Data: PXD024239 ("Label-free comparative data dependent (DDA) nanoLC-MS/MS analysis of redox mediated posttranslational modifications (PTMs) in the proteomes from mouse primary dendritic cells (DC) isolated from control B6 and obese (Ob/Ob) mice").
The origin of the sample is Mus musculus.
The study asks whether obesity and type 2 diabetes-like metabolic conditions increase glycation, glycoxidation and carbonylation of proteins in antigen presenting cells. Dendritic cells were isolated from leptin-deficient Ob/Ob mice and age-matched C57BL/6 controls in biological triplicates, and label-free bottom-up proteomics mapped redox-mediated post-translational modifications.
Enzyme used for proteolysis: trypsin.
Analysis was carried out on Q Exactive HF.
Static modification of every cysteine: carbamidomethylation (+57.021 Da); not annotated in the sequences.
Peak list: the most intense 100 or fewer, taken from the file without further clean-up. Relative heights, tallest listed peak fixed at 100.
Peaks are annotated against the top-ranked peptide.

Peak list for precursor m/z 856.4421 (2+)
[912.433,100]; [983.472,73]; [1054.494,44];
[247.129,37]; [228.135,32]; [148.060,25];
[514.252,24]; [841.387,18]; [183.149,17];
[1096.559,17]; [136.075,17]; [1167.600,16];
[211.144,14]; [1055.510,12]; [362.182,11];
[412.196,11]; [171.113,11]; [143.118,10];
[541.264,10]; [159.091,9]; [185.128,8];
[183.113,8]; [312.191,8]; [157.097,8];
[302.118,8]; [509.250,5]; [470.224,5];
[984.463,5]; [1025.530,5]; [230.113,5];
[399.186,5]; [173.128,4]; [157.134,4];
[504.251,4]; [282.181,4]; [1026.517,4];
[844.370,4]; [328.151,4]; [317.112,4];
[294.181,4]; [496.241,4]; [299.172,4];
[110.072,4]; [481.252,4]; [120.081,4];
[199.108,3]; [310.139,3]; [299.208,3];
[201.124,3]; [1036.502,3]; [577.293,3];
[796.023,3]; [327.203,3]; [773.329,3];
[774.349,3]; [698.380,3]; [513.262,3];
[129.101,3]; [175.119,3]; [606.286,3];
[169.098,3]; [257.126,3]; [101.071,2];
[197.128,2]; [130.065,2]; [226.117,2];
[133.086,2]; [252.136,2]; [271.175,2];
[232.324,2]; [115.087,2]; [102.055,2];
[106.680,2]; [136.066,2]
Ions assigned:
y1 +E	148.060
y2 +V	247.129
b2 +LA	185.128
b3 +P	282.181
b7	698.380
b10 +PTE	1025.530
b11 +A	1096.559
b12 +A	1167.600
a2	157.134
immonium E	102.055
Match: LAPITSDPTEAAAVGAVE [0.80]; alternatively other [0.20]